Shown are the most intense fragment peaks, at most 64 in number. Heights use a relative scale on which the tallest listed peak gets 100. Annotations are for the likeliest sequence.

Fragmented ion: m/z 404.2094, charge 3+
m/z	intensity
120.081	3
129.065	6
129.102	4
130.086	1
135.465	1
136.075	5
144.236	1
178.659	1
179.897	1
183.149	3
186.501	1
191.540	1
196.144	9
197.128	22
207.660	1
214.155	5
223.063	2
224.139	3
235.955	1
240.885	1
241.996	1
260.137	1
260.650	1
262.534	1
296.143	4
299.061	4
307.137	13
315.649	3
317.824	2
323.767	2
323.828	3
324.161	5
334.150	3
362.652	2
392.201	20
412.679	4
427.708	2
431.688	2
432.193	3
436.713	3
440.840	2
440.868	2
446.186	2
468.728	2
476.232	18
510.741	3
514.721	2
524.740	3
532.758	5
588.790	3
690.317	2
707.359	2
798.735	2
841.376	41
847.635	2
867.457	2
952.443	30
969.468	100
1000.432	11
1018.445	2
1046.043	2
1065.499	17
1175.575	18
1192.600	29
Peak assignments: none
Possible sequences: no peptide assigned
Neutral mass: 1209.606 Da

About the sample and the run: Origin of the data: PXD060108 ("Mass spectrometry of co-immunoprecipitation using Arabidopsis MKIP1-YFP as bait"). Organism of origin: Arabidopsis thaliana. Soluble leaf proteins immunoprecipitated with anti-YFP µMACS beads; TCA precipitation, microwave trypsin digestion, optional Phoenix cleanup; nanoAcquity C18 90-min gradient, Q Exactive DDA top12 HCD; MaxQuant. The sample: strain: Col-0; extract: anti-YFP co-immunoprecipitate. Protease for the digest: trypsin. Instrument = Q Exactive. Multiply charged fragments may be listed at their singly charged m/z, since the data were charge-deconvoluted.